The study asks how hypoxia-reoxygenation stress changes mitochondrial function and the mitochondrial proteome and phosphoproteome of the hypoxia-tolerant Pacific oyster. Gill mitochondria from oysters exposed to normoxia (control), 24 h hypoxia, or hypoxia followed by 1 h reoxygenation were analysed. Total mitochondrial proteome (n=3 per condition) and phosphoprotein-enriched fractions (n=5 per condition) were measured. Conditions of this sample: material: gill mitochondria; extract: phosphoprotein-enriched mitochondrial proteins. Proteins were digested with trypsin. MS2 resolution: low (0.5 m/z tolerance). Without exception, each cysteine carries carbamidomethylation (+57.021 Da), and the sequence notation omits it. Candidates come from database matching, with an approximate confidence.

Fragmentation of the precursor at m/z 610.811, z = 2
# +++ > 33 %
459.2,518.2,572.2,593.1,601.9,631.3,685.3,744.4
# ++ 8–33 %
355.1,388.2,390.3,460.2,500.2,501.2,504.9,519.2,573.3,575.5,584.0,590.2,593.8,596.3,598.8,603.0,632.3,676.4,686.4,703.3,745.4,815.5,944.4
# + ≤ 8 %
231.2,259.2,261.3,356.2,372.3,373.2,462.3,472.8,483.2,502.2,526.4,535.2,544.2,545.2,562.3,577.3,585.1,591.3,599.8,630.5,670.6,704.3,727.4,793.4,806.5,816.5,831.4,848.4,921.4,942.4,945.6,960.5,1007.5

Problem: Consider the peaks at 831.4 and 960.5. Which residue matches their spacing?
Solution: For a gap of 129.1, the match is glutamate (E), with residue mass 129.0.

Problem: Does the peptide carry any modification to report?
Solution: Modifications to report: none.

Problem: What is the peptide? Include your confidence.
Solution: {"EFEALLQENK": "99%"}

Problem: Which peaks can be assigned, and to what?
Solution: p-H2O++ 601.9, y5 631.3, y4 518.2, b5-H2O 572.2, b4-H2O 459.2, b6-H2O 685.3, y6 744.4, b5 590.2, b6 703.3, y5 isotope 632.3, y7 815.5, y4-NH3 501.2, b5-H2O isotope 573.3, b6-H2O isotope 686.4, y3 390.3, b3-H2O 388.2, y8 944.4, y4 isotope 519.2, b4-H2O isotope 460.2, y6 isotope 745.4, y4-H2O 500.2, b5 isotope 591.3, b2-H2O 259.2, y8 isotope 945.6, y7 isotope 816.5, b7 831.4, y3-H2O 372.3, b6 isotope 704.3, y8++ 472.8, y6-NH3 727.4, y2 261.3, y4-NH3 isotope 502.2, b8-H2O 942.4, b8 960.5

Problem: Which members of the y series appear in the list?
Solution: y2, y3, y4, y5, y6, y7 and y8.

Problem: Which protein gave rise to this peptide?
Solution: Uncharacterized protein (CGI_10025666, K1QWT7), residues 164 to 173; number of other genes with the same peptide: 3.

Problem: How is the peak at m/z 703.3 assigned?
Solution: m/z 703.3 corresponds to b6, i.e. the first 6 residues (EFEALL), charge 1+.